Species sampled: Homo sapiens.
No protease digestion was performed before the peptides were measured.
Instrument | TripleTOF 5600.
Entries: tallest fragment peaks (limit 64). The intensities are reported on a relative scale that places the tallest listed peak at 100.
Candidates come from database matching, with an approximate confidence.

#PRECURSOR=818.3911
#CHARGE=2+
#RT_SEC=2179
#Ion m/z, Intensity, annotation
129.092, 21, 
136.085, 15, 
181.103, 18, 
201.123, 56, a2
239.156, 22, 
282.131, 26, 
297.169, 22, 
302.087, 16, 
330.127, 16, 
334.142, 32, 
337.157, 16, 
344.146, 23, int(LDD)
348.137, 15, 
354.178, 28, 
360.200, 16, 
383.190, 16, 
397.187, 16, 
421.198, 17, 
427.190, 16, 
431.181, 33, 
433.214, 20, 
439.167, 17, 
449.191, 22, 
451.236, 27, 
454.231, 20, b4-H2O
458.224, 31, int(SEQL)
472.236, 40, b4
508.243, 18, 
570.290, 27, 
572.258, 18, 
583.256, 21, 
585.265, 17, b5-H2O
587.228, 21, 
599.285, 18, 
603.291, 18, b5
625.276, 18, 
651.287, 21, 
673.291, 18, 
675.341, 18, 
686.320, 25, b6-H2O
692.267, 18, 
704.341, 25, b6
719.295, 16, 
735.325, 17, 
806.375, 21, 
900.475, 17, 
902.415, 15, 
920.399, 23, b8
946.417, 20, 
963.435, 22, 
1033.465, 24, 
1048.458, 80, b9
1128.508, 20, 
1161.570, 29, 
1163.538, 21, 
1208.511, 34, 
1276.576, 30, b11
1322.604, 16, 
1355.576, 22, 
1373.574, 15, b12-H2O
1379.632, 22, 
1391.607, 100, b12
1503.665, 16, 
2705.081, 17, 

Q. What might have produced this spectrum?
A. DLKDMTSEQLDDIL
ID confidence: firm, 99%
Also possible: n/a

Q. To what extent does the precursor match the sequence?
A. The deviation from the calculated m/z of 818.3927 is -2.0 ppm.

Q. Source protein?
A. Sodium/potassium-transporting ATPase subunit alpha-1 (ATP1A1, P05023), residues 669 to 682.